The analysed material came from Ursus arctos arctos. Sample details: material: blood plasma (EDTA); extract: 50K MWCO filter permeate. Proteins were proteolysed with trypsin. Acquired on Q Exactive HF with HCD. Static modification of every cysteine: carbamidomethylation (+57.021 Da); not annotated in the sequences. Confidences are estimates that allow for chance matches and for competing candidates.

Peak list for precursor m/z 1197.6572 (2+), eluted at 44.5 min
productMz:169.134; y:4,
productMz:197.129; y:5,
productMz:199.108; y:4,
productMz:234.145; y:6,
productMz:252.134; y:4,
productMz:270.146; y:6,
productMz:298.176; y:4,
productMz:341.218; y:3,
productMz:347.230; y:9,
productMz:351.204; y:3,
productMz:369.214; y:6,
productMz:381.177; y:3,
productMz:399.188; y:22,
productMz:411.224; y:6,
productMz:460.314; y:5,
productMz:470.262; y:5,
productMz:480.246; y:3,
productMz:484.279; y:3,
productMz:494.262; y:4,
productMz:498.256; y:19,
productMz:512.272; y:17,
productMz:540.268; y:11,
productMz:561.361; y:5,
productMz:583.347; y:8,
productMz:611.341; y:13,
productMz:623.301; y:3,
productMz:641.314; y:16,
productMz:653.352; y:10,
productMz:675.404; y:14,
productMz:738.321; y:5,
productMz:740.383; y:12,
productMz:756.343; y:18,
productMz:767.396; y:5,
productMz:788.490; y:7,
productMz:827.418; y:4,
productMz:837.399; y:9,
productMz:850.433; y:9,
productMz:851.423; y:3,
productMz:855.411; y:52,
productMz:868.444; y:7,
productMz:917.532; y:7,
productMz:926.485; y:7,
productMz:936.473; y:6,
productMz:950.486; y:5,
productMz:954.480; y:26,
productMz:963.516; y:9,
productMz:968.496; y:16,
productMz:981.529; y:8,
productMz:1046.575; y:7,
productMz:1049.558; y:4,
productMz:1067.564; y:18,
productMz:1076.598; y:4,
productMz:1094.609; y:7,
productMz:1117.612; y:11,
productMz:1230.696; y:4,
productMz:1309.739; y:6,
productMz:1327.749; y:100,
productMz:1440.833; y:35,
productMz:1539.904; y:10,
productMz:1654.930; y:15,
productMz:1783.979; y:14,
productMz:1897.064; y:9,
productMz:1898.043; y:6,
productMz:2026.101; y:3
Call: VPTAELEDVLPLAEEINTILSK, 0.99
Modified residues: none; Elemental formula: C107H180N24O37; Monoisotopic mass: 2393.2941 Da; Precursor mass error: +2.4 ppm; Bonds covered: 19 of 21; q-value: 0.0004; Neutral mass: 2393.300 Da
Peaks accounted for:
| m/z | ion |
|---|---|
| 169.13 | a2 |
| 197.13 | b2 |
| 199.11 | internal PT |
| 234.15 | y2 |
| 252.13 | internal PTA-H2O |
| 270.15 | internal PTA |
| 298.18 | b3 |
| 341.22 | a4 |
| 347.23 | y3 |
| 351.20 | b4-H2O |
| 369.21 | b4 |
| 399.19 | internal PTAE |
| 411.22 | internal PLAE |
| 460.31 | y4 |
| 470.26 | a5 |
| 480.25 | b5-H2O |
| 498.26 | b5 |
| 512.27 | internal PTAEL |
| 540.27 | internal PLAEE |
| 561.36 | y5 |
| 583.35 | a6 |
| 611.34 | b6 |
| 641.31 | internal PTAELE |
| 653.35 | internal PLAEEI |
| 675.40 | y6 |
| 740.38 | b7 |
| 788.49 | y7 |
| 827.42 | a8 |
| 837.40 | b8-H2O |
| 855.41 | b8 |
| 917.53 | y8 |
| 926.49 | a9 |
| 936.47 | b9-H2O |
| 954.48 | b9 |
| 1046.58 | y9 |
| 1049.56 | b10-H2O |
| 1067.56 | b10 |
| 1117.61 | y10 |
| 1230.70 | y11 |
| 1309.74 | y12-H2O |
| 1327.75 | y12 |
| 1440.83 | y13 |
| 1539.90 | y14 |
| 1654.93 | y15 |
| 1783.98 | y16 |
| 1897.06 | y17 |
| 2026.10 | y18 |